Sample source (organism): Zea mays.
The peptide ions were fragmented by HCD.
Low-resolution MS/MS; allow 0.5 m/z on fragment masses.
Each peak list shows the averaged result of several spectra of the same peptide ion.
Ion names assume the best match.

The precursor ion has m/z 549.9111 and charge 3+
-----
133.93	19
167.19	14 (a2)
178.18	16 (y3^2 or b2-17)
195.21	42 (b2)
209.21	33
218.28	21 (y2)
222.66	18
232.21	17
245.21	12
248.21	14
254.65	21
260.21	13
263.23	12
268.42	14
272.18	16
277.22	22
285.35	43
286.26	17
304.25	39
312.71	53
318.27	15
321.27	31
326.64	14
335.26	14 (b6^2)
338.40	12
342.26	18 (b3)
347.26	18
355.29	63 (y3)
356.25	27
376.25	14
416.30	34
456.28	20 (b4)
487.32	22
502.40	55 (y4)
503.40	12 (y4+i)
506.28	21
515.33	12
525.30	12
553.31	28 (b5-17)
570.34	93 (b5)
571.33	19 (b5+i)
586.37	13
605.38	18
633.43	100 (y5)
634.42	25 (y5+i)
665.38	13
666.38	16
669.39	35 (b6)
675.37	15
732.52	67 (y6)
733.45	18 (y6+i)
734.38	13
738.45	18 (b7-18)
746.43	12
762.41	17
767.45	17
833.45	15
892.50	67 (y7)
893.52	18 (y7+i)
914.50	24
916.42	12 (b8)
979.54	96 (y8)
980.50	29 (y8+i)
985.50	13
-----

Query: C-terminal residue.
K, lysine.

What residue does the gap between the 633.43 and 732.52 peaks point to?
The spacing comes out at 99.09. That corresponds to valine (V), residue mass 99.07.

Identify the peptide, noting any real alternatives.
GHM[Oxidation]NNVSC[Carbamidomethyl]VMFHAK (prob. 99%)